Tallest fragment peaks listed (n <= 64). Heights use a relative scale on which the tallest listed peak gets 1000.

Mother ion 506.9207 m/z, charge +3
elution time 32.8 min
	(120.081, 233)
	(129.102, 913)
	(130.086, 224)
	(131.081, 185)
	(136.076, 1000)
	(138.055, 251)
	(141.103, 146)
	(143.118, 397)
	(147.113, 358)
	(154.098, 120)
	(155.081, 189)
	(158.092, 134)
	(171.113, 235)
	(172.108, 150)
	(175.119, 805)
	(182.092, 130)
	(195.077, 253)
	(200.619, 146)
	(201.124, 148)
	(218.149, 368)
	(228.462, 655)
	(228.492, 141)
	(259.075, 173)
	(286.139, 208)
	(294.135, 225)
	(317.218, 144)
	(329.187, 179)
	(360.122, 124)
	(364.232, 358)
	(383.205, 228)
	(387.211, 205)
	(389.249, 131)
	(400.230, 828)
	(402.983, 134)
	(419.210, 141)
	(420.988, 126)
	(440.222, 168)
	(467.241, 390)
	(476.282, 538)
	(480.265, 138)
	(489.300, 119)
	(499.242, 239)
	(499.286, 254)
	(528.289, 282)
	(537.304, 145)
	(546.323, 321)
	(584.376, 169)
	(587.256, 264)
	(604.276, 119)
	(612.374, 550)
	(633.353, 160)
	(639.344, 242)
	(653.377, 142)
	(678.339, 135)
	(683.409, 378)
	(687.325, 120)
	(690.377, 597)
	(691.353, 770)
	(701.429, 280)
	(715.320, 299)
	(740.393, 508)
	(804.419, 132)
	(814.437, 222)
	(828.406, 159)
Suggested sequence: DRPAM[+15.9949]QLYQPGAR [99%]
Mods: oxidation on M5
Intensity explained: 30%
Source protein: Regulator of nonsense transcripts 3B (UPF3B, Q9BZI7)
Observed mass: 1517.740 Da
Peak annotations: 136.076 Imm-Y, 158.092 y1-NH3+, 175.119 y1+, 200.619 y4++, 294.135 b5++, 383.205 y4-NH3+, 400.230 y4+, 440.222 b4+, 528.289 y5+, 587.256 b5+, 687.325 a6+, 691.353 y6+, 715.320 b6+, 828.406 b7+
Probably co-isolated: KAEIGIAM[+15.9949]GSGTAVAK/3 at m/z 507.28, with 147.113 y1+, 218.149 y2+, 317.218 y3+, 489.300 y5+, 499.286 b5+, 546.323 y6+, 612.374 b6+, 633.353 y7+, 683.409 b7+, 690.377 y8+

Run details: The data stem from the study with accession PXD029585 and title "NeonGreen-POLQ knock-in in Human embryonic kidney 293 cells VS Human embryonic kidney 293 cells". Source species: Homo sapiens. The sample: strain: HEK-293T; material: nuclear extract; extract: mNeonGreen-Trap immunoprecipitation. The proteins had been digested by trypsin. Run on Orbitrap Exploris 480, fragmented with HCD.